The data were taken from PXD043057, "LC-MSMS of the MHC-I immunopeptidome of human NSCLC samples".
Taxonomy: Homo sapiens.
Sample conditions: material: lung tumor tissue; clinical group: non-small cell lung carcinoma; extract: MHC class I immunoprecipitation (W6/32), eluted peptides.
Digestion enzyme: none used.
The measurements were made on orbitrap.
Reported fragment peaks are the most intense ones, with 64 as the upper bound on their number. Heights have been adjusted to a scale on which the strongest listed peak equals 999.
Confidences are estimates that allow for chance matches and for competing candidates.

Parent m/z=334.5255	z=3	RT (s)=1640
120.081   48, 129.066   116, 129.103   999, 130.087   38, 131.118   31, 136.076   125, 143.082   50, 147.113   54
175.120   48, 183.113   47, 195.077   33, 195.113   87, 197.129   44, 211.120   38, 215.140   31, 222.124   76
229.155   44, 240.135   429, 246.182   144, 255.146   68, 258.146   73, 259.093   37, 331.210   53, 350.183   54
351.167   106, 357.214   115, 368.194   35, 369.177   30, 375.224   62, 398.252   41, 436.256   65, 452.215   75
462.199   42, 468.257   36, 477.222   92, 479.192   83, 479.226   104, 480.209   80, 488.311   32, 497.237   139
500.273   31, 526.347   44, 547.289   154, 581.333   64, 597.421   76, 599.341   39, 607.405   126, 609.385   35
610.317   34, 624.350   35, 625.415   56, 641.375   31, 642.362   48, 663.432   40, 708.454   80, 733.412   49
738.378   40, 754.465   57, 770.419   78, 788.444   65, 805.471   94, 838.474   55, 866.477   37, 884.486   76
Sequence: QQKELEKV
Conf.: highly likely, 90%
Chemical formula: C43H76N12O15 | Calculated mass: 1000.5553 Da | Precursor mass error: -0.6 ppm | Explained intensity: 15% | Precursor neutral mass: 1000.555 Da | Stretches of unproven order: Q1-E4
Labelled peaks: 246.182: y2, 497.237: b4-NH3, 357.214: y3-H2O, 884.486: b7, 375.224: y3, 229.155: y2-NH3, 738.378: b6-H2O, 599.341: y5-H2O, 866.477: b7-H2O, 368.194: b3-NH3, 610.317: b5-NH3, 488.311: y4